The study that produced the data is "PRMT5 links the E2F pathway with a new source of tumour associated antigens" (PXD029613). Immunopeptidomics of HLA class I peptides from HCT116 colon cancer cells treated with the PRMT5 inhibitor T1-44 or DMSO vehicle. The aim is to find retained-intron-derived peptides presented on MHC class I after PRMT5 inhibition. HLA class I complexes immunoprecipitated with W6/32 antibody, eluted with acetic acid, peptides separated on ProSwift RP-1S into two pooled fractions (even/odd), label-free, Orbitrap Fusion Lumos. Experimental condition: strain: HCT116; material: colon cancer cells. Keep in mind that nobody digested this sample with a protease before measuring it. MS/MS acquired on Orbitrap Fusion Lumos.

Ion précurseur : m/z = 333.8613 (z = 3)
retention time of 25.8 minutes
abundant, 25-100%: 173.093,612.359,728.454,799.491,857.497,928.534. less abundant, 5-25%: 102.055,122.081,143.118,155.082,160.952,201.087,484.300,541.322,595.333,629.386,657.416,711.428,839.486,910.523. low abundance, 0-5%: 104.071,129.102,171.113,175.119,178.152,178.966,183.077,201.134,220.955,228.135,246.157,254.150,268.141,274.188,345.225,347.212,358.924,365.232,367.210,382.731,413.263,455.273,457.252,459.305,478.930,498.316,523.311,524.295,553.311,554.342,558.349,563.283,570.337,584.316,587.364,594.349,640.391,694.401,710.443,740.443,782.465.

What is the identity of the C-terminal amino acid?
Alanine (A).

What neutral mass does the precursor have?
Using (m/z − 1.00728) × 3, the mass is 998.562 Da.

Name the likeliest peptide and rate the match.
AEAVQRVRA (prob. 99%)

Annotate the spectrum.
immonium E 102.055
internal AV-CO 143.118
internal AV 171.113
a2 173.093
b2-H2O 183.077
b2 201.087
internal VQ 228.135
y2 246.157
y3 345.225
internal AVQR 455.273
y4-NH3 484.300
y5-NH3 612.359
y5 629.386
y6-NH3 711.428
y6 728.454
y7-NH3 782.465
y7 799.491
b8 910.523
y8 928.534

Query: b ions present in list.
b2 and b8.

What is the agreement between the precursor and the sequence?
Computed m/z 333.8613, giving -0.1 ppm error.

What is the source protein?
Nucleolar protein 6 (NOL6, Q9H6R4), residues 751 to 759.

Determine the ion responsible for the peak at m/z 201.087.
Ion: b2. m/z: 201.087. Corresponds to the first 2 residues (AE), charge 1+.